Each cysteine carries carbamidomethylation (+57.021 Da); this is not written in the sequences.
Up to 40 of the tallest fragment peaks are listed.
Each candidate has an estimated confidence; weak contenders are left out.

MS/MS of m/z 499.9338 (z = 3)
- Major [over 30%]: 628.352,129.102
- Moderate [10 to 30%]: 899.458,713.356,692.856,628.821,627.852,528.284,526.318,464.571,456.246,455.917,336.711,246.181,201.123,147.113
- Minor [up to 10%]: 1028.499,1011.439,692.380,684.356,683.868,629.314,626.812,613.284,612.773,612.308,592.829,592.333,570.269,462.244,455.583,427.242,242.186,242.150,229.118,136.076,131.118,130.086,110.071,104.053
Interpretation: IKDIESVTNHDVK
ID confidence: 0.99
Modified residues: none
Chemical formula: C64H108N18O23
Mass error: -2.6 ppm
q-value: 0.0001
Observed mass: 1496.780 Da
Order not fixed by the main ion series: D3-I4, S6-V7, N9-D11
What each peak is: imm H 110.07; y1-H2O 129.10; y1-NH3 130.09; y1 147.11; b2 242.19; y2 246.18; y5 612.31; b11++ 626.81; y12++ 692.86; y6 713.36; y8 899.46; y9 1028.50

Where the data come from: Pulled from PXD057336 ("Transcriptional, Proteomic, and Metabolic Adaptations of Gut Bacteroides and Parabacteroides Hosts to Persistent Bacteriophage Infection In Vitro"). Enzyme used for proteolysis: trypsin. These are HCD spectra acquired on Orbitrap Exploris 480.